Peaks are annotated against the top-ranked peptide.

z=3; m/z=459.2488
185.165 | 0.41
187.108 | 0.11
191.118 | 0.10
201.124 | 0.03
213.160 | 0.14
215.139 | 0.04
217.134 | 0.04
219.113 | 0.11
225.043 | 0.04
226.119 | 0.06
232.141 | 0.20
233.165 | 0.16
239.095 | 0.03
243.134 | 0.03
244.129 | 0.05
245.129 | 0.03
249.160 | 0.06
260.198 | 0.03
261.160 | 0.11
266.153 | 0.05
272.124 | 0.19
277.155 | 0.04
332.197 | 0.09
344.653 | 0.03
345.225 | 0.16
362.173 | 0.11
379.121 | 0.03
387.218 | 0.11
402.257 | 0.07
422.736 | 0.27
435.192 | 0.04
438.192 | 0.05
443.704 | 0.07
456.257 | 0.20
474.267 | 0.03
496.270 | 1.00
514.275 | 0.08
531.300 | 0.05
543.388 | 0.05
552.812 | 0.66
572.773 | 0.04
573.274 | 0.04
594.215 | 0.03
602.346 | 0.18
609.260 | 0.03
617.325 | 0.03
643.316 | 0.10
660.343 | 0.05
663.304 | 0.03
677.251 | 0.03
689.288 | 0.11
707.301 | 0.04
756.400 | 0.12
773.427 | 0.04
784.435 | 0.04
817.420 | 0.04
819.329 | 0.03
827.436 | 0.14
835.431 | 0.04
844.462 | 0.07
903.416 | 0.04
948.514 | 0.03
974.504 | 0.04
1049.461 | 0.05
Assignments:
ion	m/z
y3	402.257
y4	531.300
y4²⁺	266.153
y5	660.343
y6	773.427
y6²⁺	387.218
y7	844.462
y7²⁺	422.736
y8²⁺	496.270
y9²⁺	552.812
y10²⁺	602.346
b3	272.124
y5-NH3	643.316
y6-NH3	756.400
y8-NH3	974.504
b8-H2O	827.436
a3	244.129
internal VL-CO	185.165
internal FA-CO	191.118
internal VL	213.160
internal LE-CO	215.139
internal FA	219.113
internal LF-CO	233.165
internal LE	243.134
internal LF	261.160
internal LFA	332.197
Peptide: GDVLFALEEARR (confident, 99%)
PTMs: none
Chemical formula: C60H98N18O19
Calculated monoisotopic mass: 1374.7256 Da
Error: -0.7 ppm
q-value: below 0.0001
From protein: Peptidase, M16 family (CT1548, Q8KC77)
Position in protein: 875-886
Taxon: Chlorobaculum tepidum
Measured neutral mass: 1374.725 Da

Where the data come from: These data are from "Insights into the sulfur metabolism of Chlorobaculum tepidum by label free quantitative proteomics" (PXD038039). The sample under study is from Chlorobaculum tepidum TLS. Recorded for this sample: material: whole cell lysate; time: 40 hours post incubation. The proteins underwent trypsin digestion. Frag. method: HCD.